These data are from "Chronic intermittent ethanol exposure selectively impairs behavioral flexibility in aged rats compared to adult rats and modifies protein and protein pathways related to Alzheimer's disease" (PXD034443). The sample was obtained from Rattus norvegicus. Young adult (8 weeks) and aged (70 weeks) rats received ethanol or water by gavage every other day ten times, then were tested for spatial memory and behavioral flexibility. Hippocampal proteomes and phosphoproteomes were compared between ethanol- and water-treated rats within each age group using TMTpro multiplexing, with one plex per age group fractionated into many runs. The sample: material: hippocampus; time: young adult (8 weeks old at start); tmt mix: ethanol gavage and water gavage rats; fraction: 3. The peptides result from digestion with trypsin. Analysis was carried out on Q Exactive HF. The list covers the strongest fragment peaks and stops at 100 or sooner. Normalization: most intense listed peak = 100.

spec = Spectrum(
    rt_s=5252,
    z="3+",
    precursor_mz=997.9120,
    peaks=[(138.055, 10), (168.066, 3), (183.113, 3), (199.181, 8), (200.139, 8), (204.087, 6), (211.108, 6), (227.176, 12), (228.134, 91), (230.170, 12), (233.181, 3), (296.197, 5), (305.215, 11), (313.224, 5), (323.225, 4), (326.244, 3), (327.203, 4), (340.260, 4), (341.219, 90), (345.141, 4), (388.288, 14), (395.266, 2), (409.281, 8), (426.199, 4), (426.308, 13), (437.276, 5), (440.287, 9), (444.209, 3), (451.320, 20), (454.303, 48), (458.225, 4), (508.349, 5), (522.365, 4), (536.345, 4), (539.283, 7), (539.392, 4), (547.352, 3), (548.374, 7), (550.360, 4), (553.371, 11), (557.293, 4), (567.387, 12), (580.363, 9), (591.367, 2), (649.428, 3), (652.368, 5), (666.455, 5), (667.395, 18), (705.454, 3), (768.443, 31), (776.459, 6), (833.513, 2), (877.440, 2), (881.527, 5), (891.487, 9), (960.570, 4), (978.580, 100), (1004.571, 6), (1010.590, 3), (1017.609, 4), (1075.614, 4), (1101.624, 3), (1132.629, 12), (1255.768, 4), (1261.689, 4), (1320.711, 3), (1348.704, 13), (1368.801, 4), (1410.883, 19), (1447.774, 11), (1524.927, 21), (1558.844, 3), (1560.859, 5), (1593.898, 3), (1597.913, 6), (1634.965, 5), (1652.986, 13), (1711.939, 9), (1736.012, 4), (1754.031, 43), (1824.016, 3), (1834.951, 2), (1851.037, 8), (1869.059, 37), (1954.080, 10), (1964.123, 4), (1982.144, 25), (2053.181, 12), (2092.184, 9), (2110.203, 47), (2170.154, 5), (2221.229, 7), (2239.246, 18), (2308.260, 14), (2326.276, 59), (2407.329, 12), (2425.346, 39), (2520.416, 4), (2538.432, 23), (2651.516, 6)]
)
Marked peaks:
ion	m/z
y1	451.320
y2	580.363
y3	667.395
y4	768.443
y5	881.527
y6	978.580
y7	1410.883
y8	1524.927
y9	1652.986
y10	1754.031
y11	1869.059
y12	1982.144
y13	2053.181
y14	2110.203
y15	2239.246
y16	2326.276
y17	2425.346
y18	2538.432
y19	2651.516
b2	228.134
b3	341.219
b4	454.303
b5	567.387
b6	666.455
b10	1010.590
y6-H2O	960.570
y9-H2O	1634.965
y10-H2O	1736.012
y11-H2O	1851.037
y12-H2O	1964.123
y14-H2O	2092.184
y15-H2O	2221.229
y16-H2O	2308.260
y17-H2O	2407.329
y18-H2O	2520.416
b2-NH3	211.108
b4-NH3	437.276
b5-NH3	550.360
b6-NH3	649.428
a2	200.139
a3	313.224
a4	426.308
a5	539.392
int II-CO	199.181
int II	227.176
int IIV	326.244
int III	340.260
int DTQ	345.141
int IDTQ	458.225
int NK(tmtpro)	547.352
int TQNK(tmtpro)	776.459
tag ion	305.215
Interpretation: LNIIIVSEGAIDTQNK(tmtpro)PITSEK(tmtpro)
Confidence: very strong
Modifications: a TMTpro tag on K16 and a TMTpro tag on K22
Precursor error: -0.2 ppm
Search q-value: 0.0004
Neutral mass: 2990.714 Da